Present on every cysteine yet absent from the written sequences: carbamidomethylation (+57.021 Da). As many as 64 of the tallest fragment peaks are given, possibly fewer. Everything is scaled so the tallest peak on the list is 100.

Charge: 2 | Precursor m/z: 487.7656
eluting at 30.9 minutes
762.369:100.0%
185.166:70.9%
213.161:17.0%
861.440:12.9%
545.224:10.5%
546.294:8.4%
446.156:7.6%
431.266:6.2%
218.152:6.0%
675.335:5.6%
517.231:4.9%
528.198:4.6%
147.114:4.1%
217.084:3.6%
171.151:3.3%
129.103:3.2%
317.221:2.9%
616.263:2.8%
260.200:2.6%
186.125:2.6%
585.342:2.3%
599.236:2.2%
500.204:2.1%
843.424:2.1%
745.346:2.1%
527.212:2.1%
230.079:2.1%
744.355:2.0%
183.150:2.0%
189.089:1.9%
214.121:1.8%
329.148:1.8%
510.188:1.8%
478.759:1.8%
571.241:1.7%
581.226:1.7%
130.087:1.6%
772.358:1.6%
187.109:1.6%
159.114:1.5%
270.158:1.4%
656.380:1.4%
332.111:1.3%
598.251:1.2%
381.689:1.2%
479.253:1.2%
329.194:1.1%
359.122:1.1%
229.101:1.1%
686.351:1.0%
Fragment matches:
* 147.114 = y1+ +K
* 218.152 = y2+ +A
* 317.221 = y3+ +V
* 431.266 = y4+ +N
* 546.294 = y5+ +D
* 675.335 = y6+ +E
* 762.369 = y7+ +S
* 381.689 = y7++
* 861.440 = y8+ +V
* 213.161 = b2+ +LV
* 129.103 = y1-H2O+
* 130.087 = y1-NH3+
* 744.355 = y7-H2O+
* 745.346 = y7-NH3+
* 843.424 = y8-H2O+
* 185.166 = a2+
* 478.759 = prec-H2O++
* 479.253 = prec-NH3++
* 159.114 = internal-VS-CO
* 186.125 = internal-NV-CO
* 187.109 = internal-VS
* 189.089 = internal-SE-CO
* 214.121 = internal-NV
* 217.084 = internal-SE
* 230.079 = internal-DN
* 329.148 = internal-DNV
* 332.111 = internal-SED
* 359.122 = internal-EDN
* 446.156 = internal-SEDN
Ranking: {"LVSEDNVAK": "very strong"}
Modified residues: none
Molecular formula: C41H71N11O16
Monoisotopic mass: 973.5080 Da
Mass error: +8.8 ppm
Matched intensity: 84%
Bond coverage: 8 of 8
Protein: Tyrosine-protein kinase CSK (CSK, P41240)
Location: 321-329
Taxon: Homo sapiens
Stretches of unproven order: none

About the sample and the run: Organism of origin: Homo sapiens. Fragmentation method: HCD.